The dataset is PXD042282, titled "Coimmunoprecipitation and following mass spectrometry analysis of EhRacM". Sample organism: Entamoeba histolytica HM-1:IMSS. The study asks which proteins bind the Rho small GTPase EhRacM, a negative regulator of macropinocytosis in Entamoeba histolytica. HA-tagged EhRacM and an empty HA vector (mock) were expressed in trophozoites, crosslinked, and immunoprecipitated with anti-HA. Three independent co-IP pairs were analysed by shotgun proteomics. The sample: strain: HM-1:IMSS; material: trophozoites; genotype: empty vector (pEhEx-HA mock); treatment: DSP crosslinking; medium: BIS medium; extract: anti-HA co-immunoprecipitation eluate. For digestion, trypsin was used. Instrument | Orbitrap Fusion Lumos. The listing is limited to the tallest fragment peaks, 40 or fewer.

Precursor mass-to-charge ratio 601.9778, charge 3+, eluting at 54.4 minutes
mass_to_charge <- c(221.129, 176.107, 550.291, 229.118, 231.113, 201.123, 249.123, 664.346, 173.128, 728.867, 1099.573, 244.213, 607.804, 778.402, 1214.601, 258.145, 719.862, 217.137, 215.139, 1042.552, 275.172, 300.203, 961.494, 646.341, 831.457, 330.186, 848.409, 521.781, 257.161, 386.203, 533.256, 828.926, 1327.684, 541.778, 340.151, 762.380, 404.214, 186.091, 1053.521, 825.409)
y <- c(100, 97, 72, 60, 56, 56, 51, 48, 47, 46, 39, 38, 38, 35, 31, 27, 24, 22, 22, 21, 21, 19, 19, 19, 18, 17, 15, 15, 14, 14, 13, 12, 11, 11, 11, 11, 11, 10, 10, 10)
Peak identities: 275.172 -> y2, 404.214 -> y3, 533.256 -> y4, 646.341 -> y5, 831.457 -> y7, 1042.552 -> y9, 521.781 -> y9(2+), 1099.573 -> y10, 550.291 -> y10(2+), 1214.601 -> y11, 607.804 -> y11(2+), 1327.684 -> y12, 664.346 -> y12(2+), 728.867 -> y13(2+), 778.402 -> y14(2+), 828.926 -> y15(2+), 249.123 -> b2, 257.161 -> y2-H2O, 258.145 -> y2-NH3, 386.203 -> y3-H2O, 541.778 -> y10-NH3(2+), 719.862 -> y13-H2O(2+), 231.113 -> b2-H2O, 221.129 -> a2, 173.128 -> int. TV-CO, 201.123 -> int. TV, 229.118 -> int. VE
Putative IDs:
- FTVELDGPNGKLEEQK (almost certain)
Modifications: none; Calculated mass: 1802.9050 Da; Backbone bonds with an ion: 12 of 15; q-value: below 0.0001; Source protein: Filamin 2, putative (EHI_104630, C4LZ72); Location: 797-812; Taxon: Entamoeba histolytica; Observed mass: 1802.912 Da